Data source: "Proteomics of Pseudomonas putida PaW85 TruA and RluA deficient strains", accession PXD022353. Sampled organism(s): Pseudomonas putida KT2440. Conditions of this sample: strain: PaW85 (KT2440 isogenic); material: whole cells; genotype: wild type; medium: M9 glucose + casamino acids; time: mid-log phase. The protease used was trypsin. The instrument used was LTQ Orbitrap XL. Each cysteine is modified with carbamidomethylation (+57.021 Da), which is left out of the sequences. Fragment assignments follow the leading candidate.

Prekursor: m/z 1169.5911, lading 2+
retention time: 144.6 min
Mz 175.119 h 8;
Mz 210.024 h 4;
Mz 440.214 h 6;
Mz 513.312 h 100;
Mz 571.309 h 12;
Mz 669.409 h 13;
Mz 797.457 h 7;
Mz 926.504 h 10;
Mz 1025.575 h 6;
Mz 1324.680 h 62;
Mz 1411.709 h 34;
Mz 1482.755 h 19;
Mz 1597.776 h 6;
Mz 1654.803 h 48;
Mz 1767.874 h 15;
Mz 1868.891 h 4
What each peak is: y1 (175.12), y4 (513.31), y6 (669.41), y7 (797.46), y8 (926.50), y9 (1025.58), y12 (1324.68), y13 (1411.71), y14 (1482.76), y15 (1597.78), y16 (1654.80), y17 (1767.87), b5 (571.31)
Interpretation: LIDQTLGDASPSDVEQGVPIQR
Confidence: strong, 90%
Modified residues: none | Calculated monoisotopic mass: 2337.1812 Da | Error: -5.8 ppm | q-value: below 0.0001